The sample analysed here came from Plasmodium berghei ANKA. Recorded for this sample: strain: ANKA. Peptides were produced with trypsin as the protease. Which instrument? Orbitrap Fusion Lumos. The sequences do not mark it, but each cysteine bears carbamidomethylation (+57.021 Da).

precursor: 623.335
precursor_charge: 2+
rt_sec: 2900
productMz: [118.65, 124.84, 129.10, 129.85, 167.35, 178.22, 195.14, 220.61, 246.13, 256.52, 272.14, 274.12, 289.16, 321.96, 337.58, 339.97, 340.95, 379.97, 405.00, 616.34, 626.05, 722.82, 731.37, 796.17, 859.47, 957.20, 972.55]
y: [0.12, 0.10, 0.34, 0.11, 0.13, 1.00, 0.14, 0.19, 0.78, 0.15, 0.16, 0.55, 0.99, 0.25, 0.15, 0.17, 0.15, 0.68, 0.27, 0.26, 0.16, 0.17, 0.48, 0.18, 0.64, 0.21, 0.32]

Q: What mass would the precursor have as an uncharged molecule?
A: 1244.655 Da, which is the difference m/z − 1.00728 multiplied by 2.

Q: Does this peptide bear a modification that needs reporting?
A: No reportable modification.

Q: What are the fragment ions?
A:
289.16,y2
616.34,y5
731.37,y6
859.47,y7
972.55,y8
274.12,b2
272.14,y2-NH3
246.13,a2

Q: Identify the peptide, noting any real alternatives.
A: CLIKDVIDNR
Confidence: almost certain

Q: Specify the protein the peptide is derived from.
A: Polyadenylate-binding protein-interacting protein 1, putative (PBANKA_0939600, A0A509AJ49), residues 2767 to 2776.

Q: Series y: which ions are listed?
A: y2, y5, y6, y7 and y8.

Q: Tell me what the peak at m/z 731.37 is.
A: The ion y6 accounts for m/z 731.37: the last 6 residues (DVIDNR), charge 1+.

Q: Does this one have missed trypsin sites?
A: 1, C-terminal to K4.